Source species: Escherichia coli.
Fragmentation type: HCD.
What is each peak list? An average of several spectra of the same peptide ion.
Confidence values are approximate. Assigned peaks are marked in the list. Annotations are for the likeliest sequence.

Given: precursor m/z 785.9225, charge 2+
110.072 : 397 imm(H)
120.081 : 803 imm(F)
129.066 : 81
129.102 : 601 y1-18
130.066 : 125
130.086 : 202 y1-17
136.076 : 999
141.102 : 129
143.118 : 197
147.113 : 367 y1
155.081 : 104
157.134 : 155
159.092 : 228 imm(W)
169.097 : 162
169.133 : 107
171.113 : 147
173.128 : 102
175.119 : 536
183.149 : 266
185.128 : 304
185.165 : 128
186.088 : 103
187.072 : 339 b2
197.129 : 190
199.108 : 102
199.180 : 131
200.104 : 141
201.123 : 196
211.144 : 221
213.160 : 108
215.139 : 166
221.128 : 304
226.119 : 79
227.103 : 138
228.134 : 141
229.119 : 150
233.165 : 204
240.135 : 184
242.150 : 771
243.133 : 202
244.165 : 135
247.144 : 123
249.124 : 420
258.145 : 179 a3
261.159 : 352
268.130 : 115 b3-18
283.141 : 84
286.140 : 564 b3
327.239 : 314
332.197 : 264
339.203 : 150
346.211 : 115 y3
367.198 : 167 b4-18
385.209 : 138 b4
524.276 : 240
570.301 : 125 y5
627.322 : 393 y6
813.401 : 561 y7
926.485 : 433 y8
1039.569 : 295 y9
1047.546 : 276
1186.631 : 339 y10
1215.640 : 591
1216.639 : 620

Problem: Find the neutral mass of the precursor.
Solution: 1569.830 Da, obtained as 2 × (m/z − 1.00728).

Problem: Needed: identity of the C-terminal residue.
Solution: K, that is, lysine.

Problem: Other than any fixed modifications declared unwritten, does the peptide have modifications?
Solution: No, nothing to report.

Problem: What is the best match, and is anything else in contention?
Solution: EGVVFLLWGSHAQK (0.99)

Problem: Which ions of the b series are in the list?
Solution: b2, b3 and b4.

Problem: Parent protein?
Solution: Uracil-DNA glycosylase (ung, P12295), residues 157 to 170.

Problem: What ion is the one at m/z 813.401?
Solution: m/z 813.401 corresponds to y7, i.e. the last 7 residues (WGSHAQK), charge 1+.